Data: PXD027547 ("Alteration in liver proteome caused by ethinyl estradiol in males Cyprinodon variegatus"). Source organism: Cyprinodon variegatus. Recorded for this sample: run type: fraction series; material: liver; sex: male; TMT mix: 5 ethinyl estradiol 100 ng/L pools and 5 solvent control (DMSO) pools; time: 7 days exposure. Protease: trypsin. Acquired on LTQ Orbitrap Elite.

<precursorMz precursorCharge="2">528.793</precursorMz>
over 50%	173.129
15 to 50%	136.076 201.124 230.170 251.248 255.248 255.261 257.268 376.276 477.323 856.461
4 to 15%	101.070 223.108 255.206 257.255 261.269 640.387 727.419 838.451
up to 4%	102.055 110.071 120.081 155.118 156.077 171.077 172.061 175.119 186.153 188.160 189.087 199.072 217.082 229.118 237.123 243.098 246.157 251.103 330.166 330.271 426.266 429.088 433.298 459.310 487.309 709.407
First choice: TVESYTK[TMT6plex] [98%]
Formula: C44[13C]4H78N9[15N]O16
Matched intensity: 67%
Order not shown by the fragments: T1-V2
Fragment assignments: 102.055 imm(E); 136.076 imm(Y); 173.129 a_2; 189.087 internal ES-CO; 199.072 internal ES-H2O; 201.124 b_2; 217.082 internal ES; 223.108 internal SY-CO; 229.118 internal VE; 230.170 cleaved tag; 251.103 internal SY; 330.166 b_3; 376.276 y_1; 459.310 y_2-H2O; 477.323 y_2; 640.387 y_3; 709.407 y_4-H2O; 727.419 y_4; 838.451 y_5-H2O; 856.461 y_5